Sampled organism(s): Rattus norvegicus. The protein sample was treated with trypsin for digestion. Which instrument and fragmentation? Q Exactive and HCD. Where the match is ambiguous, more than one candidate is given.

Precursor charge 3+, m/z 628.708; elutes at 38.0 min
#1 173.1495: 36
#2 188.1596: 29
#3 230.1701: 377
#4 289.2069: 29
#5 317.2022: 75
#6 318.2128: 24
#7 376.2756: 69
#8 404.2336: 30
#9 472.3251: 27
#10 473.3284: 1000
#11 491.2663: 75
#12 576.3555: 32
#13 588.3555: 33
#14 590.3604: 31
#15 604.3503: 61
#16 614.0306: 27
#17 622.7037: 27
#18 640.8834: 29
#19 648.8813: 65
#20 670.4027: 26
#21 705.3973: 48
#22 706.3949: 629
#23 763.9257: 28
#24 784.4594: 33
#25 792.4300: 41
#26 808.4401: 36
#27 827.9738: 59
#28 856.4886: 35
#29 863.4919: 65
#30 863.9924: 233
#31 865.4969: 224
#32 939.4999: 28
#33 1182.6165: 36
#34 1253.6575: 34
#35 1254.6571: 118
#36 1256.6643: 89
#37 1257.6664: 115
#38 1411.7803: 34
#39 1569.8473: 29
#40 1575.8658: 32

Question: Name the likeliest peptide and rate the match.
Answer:
1. (+229.16)-SSSITSFK(+229.16)DPK(+229.16) | high, 99%

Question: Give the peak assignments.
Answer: whole tag (230.1701), a1 (289.2069), b1 (317.2022), y1 (376.2756), b2 (404.2336), y2 (473.3284), b3 (491.2663), a4 (576.3555), y3 (588.3555), y6++ (590.3604), b4 (604.3503), precursor-H2O+++ (622.7037), y7++ (640.8834), b8++ (648.8813), b5 (705.3973), b9++ (706.3949), y10++ (784.4594), b6 (792.4300), b7 (939.4999), b9 (1411.7803)

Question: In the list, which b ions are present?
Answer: b1, b2, b3, b4, b5, b6, b7, b8 and b9.

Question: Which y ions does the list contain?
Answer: y1, y2, y3, y6, y7 and y10.

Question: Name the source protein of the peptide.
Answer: Lymphocyte cytosolic protein 1 (Lcp1, A0A8I6G984), residues 627 to 637; the same sequence is also encoded elsewhere (other genes: 1).

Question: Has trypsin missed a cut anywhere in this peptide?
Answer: Total missed: 1 (after K8).